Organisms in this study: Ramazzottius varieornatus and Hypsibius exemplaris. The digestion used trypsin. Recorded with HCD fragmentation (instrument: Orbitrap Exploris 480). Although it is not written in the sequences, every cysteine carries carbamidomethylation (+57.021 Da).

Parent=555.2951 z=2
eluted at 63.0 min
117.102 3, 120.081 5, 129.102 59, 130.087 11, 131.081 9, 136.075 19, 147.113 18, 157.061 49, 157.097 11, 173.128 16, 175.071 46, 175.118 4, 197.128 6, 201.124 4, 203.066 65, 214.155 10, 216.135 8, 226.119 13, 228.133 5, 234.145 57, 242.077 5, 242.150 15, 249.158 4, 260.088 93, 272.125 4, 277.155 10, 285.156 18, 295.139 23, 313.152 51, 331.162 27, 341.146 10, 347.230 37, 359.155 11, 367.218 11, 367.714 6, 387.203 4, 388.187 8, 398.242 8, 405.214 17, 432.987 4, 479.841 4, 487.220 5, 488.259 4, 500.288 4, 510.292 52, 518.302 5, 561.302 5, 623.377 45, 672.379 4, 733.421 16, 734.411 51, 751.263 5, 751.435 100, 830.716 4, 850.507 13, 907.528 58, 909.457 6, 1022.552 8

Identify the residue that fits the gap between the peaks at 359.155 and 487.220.
That is a gap of 128.065, so it matches glutamine (Q) (residue mass 128.059).

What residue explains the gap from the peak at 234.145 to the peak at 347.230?
The interval measures 113.085 and matches leucine or isoleucine (L/I), residue mass 113.084.

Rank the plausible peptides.
SDGVQIYLSK
Probability correct: 99%

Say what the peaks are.
129.102	y1-H2O+
130.087	y1-NH3+
136.075	immonium Y
147.113	y1+
157.097	int(GV)
173.128	int(LS-CO)
175.071	a2+
201.124	int(LS)
203.066	b2+
214.155	int(QI-CO)
216.135	y2-H2O+
228.133	int(VQ)
234.145	y2+
242.077	b3-H2O+
242.150	int(QI)
249.158	int(IY-CO)
260.088	b3+
272.125	int(DGV)
277.155	int(IY)
285.156	int(GVQ)
331.162	a4+
341.146	b4-H2O+
347.230	y3+
359.155	b4+
367.218	y6-H2O++
398.242	int(GVQI)
405.214	int(QIY)
487.220	b5+
510.292	y4+
623.377	y5+
733.421	y6-H2O+
734.411	y6-NH3+
751.435	y6+
850.507	y7+
907.528	y8+
1022.552	y9+

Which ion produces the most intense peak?
It is y6+ at m/z 751.435: the last 6 residues (QIYLSK), charge 1+.

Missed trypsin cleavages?
It has none.

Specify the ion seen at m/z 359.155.
m/z: 359.155 | Ion: b4+ | Description: the first 4 residues (SDGV), charge 1+